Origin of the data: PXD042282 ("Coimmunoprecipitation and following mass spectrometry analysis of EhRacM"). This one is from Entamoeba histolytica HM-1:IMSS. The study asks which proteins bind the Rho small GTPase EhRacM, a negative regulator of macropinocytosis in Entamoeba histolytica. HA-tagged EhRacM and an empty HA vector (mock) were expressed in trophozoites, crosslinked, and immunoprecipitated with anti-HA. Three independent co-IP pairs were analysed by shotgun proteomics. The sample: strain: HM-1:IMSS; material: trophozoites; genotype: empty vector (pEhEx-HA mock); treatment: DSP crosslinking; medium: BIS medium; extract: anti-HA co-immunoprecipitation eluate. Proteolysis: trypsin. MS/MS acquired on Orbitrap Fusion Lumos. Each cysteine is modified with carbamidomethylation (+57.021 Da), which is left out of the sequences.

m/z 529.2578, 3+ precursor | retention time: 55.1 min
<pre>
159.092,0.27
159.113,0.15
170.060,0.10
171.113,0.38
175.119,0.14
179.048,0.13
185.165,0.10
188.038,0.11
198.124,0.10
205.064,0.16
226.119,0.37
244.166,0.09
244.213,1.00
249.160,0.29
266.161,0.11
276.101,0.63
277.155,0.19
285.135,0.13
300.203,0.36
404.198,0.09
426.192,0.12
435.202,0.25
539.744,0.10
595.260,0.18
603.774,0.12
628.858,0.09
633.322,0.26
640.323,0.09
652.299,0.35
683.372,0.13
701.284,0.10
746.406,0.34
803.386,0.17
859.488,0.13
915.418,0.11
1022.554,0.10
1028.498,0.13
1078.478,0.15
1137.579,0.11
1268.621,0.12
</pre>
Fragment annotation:
* 171.113 = b2
* 633.322 = y5
* 746.406 = y6
* 859.488 = y7
* 1022.554 = y8
* 1137.579 = y9
* 1268.621 = y10
Sequence: IGM(ox)MDYLLNDKEK [80%] or IGMM(ox)DYLLNDKEK [20%]
Localization is not certain.
Source protein: UDP-glucose:glycoprotein glucosyltransferase, putative (EHI_015280, C4M0W6)